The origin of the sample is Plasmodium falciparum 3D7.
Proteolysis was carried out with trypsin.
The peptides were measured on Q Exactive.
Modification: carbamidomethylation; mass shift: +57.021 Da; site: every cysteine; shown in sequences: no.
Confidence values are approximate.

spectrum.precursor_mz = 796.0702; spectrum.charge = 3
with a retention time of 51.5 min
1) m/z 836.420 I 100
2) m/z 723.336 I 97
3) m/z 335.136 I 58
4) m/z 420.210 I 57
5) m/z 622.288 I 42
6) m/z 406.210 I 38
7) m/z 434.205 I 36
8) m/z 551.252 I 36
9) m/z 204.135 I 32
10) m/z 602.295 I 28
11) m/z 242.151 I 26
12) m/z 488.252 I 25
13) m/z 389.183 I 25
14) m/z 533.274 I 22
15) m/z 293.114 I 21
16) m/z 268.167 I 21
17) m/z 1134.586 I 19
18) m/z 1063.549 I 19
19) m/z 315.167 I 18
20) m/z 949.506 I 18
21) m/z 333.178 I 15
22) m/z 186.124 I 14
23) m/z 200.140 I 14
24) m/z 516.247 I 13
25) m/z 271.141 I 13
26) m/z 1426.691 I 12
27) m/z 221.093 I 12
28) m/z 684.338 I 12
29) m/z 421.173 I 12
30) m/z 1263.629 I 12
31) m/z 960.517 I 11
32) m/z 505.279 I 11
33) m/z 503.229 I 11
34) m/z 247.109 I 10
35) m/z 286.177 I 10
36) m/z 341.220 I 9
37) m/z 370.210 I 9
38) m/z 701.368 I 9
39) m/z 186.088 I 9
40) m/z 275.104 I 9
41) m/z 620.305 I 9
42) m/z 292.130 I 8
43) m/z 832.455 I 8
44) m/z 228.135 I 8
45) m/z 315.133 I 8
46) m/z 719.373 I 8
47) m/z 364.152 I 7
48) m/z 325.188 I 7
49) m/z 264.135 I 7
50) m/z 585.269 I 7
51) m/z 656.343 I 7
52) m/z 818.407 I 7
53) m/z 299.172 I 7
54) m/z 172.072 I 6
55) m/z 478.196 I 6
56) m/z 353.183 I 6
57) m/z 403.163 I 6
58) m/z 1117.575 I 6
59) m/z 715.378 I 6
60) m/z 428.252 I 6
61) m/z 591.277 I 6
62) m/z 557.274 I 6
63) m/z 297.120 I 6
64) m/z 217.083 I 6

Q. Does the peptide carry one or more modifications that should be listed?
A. No, none.

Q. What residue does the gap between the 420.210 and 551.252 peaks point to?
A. Gap 131.042: methionine (M), residue mass 131.040.

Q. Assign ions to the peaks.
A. y2 +GK 204.135, y3 +E 333.178, y4 +S 420.210, y5 +M 551.252, y6 +A 622.288, y7 +T 723.336, y8 +I 836.420, y9 +I 949.506, y10 +N 1063.549, y11 +A 1134.586, y12 +E 1263.629, y13 +Y 1426.691, b2 +YG 221.093, b3 +N 335.136, b4 +V 434.205, b5 +V 533.274, b6 +S 620.305, b7 +V 719.373, b8 +I 832.455, b9 +Q 960.517, y2-H2O 186.124, y3-H2O 315.167, y8-H2O 818.407, b5-NH3 516.247, b6-H2O 602.295, b7-H2O 701.368, a4 406.210, a5 505.279, int. GN 172.072, int. AN 186.088, int. NI-CO 200.140, int. SE 217.083, int. NI 228.135, int. IQ 242.151, int. QY-CO 264.135, int. VVS-H2O 268.167, int. GNV 271.141, int. YE-H2O 275.104, int. VVS 286.177, int. QY 292.130, int. YE 293.114, int. EAN-H2O 297.120, int. ANI 299.172, int. EAN 315.133, int. VIQ 341.220, int. YEA 364.152, int. GNVV 370.210, int. QYE-H2O 403.163, int. QYE 421.173, int. SVIQ 428.252, int. YEAN 478.196

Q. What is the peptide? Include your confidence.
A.
- YGNVVSVIQYEANIITAMSEGK | 99%

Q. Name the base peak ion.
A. m/z 836.420 is due to y8, that is, the last 8 residues (ITAMSEGK), charge 1+.

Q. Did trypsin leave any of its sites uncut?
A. None present.

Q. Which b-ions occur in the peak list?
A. b2, b3, b4, b5, b6, b7, b8 and b9.

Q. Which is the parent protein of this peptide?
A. Zinc finger (CCCH type) protein, putative (PF3D7_1315400, A0A5K1K8E3), residues 297 to 318.